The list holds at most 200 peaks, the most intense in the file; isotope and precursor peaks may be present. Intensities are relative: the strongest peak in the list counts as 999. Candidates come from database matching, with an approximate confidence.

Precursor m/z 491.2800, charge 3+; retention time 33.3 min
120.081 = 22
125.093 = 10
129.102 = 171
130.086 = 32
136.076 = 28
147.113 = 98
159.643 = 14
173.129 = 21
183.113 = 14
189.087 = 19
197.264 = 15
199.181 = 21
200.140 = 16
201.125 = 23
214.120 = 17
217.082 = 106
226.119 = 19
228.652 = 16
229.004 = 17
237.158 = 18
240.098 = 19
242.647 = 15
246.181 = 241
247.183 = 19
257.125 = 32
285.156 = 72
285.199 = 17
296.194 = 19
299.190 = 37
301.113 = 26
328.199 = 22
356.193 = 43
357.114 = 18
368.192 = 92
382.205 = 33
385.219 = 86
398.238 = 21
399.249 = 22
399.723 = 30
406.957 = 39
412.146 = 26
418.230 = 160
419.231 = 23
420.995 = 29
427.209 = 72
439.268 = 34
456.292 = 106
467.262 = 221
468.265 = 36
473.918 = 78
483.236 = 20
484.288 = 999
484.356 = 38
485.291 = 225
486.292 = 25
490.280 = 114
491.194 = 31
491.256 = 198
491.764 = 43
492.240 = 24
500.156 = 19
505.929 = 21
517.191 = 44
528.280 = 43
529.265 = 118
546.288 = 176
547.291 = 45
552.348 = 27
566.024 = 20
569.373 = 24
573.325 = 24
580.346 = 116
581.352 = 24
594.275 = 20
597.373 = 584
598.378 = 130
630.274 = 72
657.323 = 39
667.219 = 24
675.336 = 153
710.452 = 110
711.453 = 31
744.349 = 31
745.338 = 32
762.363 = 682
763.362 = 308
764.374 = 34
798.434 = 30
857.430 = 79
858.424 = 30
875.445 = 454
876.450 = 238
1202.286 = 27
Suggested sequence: KAANVLLSEQGDVK
How sure: 90%
Modifications: none
Molecular formula: C63H110N18O22
Theoretical neutral mass: 1470.8042 Da
Bonds covered: 10 of 13
Measured neutral mass: 1470.818 Da
Matched peaks:
484.288,b5+
762.363,y7+
597.373,b6+
875.445,y8+
763.362,y7+ iso1
246.181,y2+
876.450,y8+ iso1
485.291,b5+ iso1
467.262,b5-NH3+
546.288,y5+
129.102,y1-H2O+
418.230,y4+
675.336,y6+
598.378,b6+ iso1
529.265,y5-NH3+
580.346,b6-NH3+
710.452,b7+
456.292,a5+
217.082,internal SE
147.113,y1+
368.192,b4-NH3+
385.219,b4+
857.430,y8-H2O+
285.156,internal ANV
547.291,y5+ iso1
528.280,y5-H2O+
356.193,internal AANV
657.323,y6-H2O+
299.190,b6++
468.265,b5-NH3+ iso1
745.338,y7-NH3+
130.086,y1-NH3+
257.125,internal AAN
711.453,b7+ iso1
744.349,y7-H2O+
301.113,internal QGD
486.292,b5+ iso2
581.352,b6-NH3+ iso1
569.373,a6+
419.231,y4+ iso1
201.125,internal LS
399.249,b8++
398.238,internal ANVL
173.129,internal LS-CO
247.183,y2+ iso1
189.087,internal SE-CO
214.120,internal NV
200.140,b2+
242.647,b5++
183.113,b2-NH3+

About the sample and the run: Sample: Homo sapiens. Peptide fragmentation: HCD.